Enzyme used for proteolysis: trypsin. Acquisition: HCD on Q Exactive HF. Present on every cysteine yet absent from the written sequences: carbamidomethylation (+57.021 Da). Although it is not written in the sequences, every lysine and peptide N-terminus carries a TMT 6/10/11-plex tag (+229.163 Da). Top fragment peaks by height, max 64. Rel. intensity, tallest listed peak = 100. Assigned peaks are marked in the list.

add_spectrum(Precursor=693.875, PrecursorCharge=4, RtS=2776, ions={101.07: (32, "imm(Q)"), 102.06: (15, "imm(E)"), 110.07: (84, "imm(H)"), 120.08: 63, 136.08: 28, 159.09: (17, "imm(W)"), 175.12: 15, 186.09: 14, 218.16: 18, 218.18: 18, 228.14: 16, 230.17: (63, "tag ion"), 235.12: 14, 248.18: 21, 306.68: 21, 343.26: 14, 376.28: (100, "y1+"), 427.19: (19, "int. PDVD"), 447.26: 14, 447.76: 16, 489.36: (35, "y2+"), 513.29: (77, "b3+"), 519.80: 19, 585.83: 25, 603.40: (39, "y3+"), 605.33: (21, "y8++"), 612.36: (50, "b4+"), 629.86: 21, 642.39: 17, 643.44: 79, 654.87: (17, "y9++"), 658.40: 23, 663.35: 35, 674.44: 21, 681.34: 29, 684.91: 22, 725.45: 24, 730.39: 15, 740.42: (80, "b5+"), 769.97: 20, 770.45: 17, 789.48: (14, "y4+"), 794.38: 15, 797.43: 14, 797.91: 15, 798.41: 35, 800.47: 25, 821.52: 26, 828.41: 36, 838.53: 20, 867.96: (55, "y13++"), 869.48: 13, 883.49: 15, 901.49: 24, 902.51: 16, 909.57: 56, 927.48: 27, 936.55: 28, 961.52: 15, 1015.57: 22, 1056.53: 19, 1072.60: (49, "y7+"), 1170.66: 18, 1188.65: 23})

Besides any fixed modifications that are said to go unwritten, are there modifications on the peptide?
No, there is none to report.

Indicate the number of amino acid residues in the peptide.
The peptide is 21 residues long.

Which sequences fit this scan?
- APDVQLNAPDVDVHGPEWNLK (confident, 99%)

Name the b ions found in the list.
b3, b4 and b5.

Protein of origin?
AHNAK 1 (Q38PF9), residues 237 to 257.

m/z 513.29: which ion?
Identity of m/z 513.29: b3+ - the first 3 residues (APD), charge 1+.

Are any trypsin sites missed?
It has none.